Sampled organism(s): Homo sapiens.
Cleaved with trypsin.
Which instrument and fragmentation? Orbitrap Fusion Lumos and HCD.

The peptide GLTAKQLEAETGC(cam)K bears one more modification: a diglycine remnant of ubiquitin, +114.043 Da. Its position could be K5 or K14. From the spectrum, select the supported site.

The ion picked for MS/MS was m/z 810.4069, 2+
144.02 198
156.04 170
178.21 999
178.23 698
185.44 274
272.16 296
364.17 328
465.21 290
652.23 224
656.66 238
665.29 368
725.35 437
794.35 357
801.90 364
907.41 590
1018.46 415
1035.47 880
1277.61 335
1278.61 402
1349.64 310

The fragment evidence, y6 at 665.29, y8 at 907.41 and y9 at 1035.47, agrees with K5 but not with K14. Modified at K5: GLTAK(gg)QLEAETGC(cam)K.

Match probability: 99%
Peak assignments:
mz,ion
364.17,y3
465.21,y4
665.29,y6
794.35,y7
907.41,y8
1035.47,y9
1277.61,y10
725.35,y12++
272.16,b3
1018.46,y9-NH3
801.90,precursor-NH3++
1278.61,y10 13C